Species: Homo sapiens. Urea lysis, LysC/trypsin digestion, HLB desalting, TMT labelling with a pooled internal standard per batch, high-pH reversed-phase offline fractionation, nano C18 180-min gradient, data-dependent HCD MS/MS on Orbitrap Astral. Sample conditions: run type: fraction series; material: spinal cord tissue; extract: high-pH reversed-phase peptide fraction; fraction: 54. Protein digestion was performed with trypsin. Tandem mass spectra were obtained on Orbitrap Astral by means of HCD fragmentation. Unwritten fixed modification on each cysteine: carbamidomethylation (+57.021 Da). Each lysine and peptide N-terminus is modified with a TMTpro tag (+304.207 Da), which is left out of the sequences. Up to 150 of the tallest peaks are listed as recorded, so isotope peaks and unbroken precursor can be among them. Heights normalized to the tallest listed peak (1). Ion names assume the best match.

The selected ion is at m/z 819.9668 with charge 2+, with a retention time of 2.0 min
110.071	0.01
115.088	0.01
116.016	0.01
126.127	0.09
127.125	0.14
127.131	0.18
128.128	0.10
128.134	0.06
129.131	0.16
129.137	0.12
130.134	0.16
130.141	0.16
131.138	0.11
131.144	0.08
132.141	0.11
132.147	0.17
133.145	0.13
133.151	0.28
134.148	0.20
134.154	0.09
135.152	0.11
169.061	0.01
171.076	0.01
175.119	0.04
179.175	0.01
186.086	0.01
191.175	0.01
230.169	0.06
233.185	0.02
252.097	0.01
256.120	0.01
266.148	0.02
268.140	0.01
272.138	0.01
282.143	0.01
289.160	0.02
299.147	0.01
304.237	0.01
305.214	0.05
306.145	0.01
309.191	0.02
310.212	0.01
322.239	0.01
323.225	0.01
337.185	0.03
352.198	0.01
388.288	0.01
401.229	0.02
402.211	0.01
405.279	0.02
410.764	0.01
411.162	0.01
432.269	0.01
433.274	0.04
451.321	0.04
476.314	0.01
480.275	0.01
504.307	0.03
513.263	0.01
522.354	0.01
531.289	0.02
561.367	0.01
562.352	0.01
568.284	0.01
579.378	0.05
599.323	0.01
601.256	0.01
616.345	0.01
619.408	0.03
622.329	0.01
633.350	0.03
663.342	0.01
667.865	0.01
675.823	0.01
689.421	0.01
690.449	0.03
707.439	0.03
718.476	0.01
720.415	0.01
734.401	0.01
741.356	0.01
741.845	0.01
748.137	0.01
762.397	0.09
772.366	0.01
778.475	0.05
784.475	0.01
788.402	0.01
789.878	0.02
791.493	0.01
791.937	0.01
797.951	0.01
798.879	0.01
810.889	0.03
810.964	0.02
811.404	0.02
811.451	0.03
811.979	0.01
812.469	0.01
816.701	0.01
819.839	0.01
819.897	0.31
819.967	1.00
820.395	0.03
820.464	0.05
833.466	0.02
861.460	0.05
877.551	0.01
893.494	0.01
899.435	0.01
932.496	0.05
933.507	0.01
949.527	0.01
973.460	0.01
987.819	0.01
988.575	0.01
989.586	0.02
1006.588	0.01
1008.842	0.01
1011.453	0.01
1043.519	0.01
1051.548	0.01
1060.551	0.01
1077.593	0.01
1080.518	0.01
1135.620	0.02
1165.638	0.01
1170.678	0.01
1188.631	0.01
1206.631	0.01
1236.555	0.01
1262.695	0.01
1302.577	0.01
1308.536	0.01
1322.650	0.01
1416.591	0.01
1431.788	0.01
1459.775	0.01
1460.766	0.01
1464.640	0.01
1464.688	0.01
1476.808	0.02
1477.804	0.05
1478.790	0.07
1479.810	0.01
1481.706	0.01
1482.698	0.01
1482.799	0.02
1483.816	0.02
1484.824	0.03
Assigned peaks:
reporter	126.127
reporter	127.125
reporter	127.131
reporter	128.128
reporter	128.134
reporter	129.131
reporter	129.137
reporter	130.134
reporter	130.141
reporter	131.138
reporter	131.144
reporter	132.141
reporter	132.147
reporter	133.145
reporter	133.151
reporter	134.148
reporter	134.154
reporter	135.152
intact tag	305.214
a1	405.279
b1	433.274
y1	451.321
a2	476.314
b2	504.307
y2-18	561.367
y2-17	562.352
y2	579.378
b3	633.350
y3	707.439
a4	734.401
b4	762.397
y4	778.475
prec-18(2+)	810.964
prec-17(2+)	811.451
prec(2+)	819.967
prec(2+)+i	820.464
a5	833.466
b5	861.460
y5	877.551
b6	932.496
b6+i	933.507
y6-18	988.575
y6	1006.588
b7-17	1043.519
b7	1060.551
y7	1135.620
b8	1188.631
Sequence: QAEEVAQQK (prob. 0.99)
Mods: only the fixed ones
Theoretical neutral mass: 1637.9234 Da
Mass error: -2.6 ppm
Explained intensity: 73%
Bonds covered: 8 of 8
Protein match: Plectin (PLEC, Q15149)
Organism: Homo sapiens
Precursor neutral mass: 1637.919 Da
Peptide ends: one end was not made by the enzyme
Residues whose order the peaks leave open: none